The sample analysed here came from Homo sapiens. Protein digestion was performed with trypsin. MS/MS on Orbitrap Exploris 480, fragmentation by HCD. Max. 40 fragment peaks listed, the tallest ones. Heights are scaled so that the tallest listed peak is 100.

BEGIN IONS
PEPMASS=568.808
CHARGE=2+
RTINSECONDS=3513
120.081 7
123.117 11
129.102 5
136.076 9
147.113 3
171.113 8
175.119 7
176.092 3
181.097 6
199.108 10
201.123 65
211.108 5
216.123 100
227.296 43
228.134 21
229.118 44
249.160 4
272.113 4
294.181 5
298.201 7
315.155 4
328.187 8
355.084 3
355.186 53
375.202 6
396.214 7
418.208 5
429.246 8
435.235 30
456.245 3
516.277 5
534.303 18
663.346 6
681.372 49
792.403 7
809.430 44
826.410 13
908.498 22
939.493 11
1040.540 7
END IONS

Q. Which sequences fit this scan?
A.
1. DIVQFVPYR (0.99)

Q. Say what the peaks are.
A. [(201.123, "a2"), (681.372, "y5"), (229.118, "b2"), (809.430, "y6"), (435.235, "y3"), (908.498, "y7"), (228.134, "int(VQ)"), (534.303, "y4"), (136.076, "immonium Y"), (328.187, "b3"), (175.119, "y1"), (792.403, "y6-NH3"), (120.081, "immonium F"), (375.202, "int(VQF)"), (418.208, "y3-NH3"), (211.108, "b2-H2O"), (456.245, "b4")]

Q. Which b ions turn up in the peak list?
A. b2, b3 and b4.

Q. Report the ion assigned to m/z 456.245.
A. m/z 456.245 is labelled b4, which refers to the first 4 residues (DIVQ), charge 1+.

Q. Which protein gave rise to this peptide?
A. Copine-1 (CPNE1, Q99829), residues 479 to 487.

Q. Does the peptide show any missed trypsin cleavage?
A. Missed cleavages: none.